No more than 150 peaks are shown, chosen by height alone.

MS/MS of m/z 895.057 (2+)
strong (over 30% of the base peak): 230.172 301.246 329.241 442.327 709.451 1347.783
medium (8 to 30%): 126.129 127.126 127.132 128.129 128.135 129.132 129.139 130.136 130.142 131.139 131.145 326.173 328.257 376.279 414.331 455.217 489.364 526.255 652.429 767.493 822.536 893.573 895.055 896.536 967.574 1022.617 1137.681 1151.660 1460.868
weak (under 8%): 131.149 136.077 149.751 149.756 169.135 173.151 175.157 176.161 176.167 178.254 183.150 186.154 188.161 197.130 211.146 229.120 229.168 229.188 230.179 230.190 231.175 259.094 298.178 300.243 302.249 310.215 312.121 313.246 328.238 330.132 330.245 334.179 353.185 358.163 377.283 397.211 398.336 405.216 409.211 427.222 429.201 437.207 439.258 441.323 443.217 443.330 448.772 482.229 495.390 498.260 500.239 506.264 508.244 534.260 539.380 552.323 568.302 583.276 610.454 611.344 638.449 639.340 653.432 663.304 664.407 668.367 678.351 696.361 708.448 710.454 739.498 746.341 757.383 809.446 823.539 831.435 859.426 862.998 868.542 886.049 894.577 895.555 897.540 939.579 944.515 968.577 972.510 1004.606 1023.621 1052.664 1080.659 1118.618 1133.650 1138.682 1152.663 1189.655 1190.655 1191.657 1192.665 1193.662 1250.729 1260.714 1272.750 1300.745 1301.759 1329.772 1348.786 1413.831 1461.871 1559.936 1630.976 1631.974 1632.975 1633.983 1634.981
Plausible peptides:
* (+229.16)-VIPVEEALGYLK(+229.16) (confidence 99%)
Mods: a TMT 6/10/11-plex tag on the N-terminus and a TMT 6/10/11-plex tag on K12 | Intensity explained: 85% | Protein match: Pyruvate:ferredoxin oxidoreductase (Dhaf_0054, B8FY18) | Location: 570-581 | Taxon: Desulfitobacterium hafniense | Measured neutral mass: 1788.099 Da | Termini: one end was not made by the enzyme | Residues the ladder does not order: E6-A7
Peaks accounted for: 126.129 -> tag reporter, 127.126 -> tag reporter, 127.132 -> tag reporter, 128.129 -> tag reporter, 128.135 -> tag reporter, 129.132 -> tag reporter, 129.139 -> tag reporter, 130.136 -> tag reporter, 130.142 -> tag reporter, 131.139 -> tag reporter, 131.145 -> tag reporter, 131.149 -> tag reporter, 136.077 -> imm(Y), 169.135 -> internal PV-CO, 183.150 -> internal IP-CO, 197.130 -> internal PV, 211.146 -> internal IP, 229.120 -> internal VE, 230.172 -> tag ion, 231.175 -> tag ion iso1, 259.094 -> internal EE, 301.246 -> a1, 302.249 -> a1 iso1, 310.215 -> internal IPV, 312.121 -> internal EEA-H2O, 326.173 -> internal PVE, 329.241 -> b1, 330.132 -> internal EEA, 330.245 -> b1 iso1, 334.179 -> internal LGY, 358.163 -> internal VEE, 376.279 -> y1, 377.283 -> y1 iso1, 405.216 -> internal ALGY, 414.331 -> a2, 429.201 -> internal VEEA, 439.258 -> internal IPVE, 442.327 -> b2, 443.217 -> internal EEAL, 443.330 -> b2 iso1, 455.217 -> internal PVEE, 489.364 -> y2, 526.255 -> internal PVEEA, 539.380 -> b3, 610.454 -> a4, 638.449 -> b4, 639.340 -> internal PVEEAL, 652.429 -> y3, 653.432 -> y3 iso1, 709.451 -> y4, 710.454 -> y4 iso1, 739.498 -> a5, 767.493 -> b5, 822.536 -> y5, 823.539 -> y5 iso1, 886.049 -> p-H2O²⁺, 895.055 -> p²⁺, 895.555 -> p²⁺ iso1, 939.579 -> a7, 967.574 -> b7, 968.577 -> b7 iso1, 1004.606 -> y7-H2O, 1022.617 -> y7, 1023.621 -> y7 iso1, 1052.664 -> a8, 1080.659 -> b8, 1133.650 -> y8-H2O, 1137.681 -> b9, 1138.682 -> b9 iso1, 1151.660 -> y8, 1152.663 -> y8 iso1, 1250.729 -> y9, 1272.750 -> a10, 1300.745 -> b10, 1301.759 -> b10 iso1, 1329.772 -> y10-H2O, 1347.783 -> y10, 1348.786 -> y10 iso1, 1413.831 -> b11, 1460.868 -> y11, 1461.871 -> y11 iso1

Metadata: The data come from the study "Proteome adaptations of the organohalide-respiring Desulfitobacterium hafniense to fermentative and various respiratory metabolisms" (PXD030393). Sampled organism(s): Desulfitobacterium hafniense DCB-2. Sample details: strain: DCB-2; material: cells; extract: OFF-Gel peptide fraction; fraction: 02. The protease used was trypsin. Instrument = Orbitrap Fusion Lumos; fragmentation = HCD.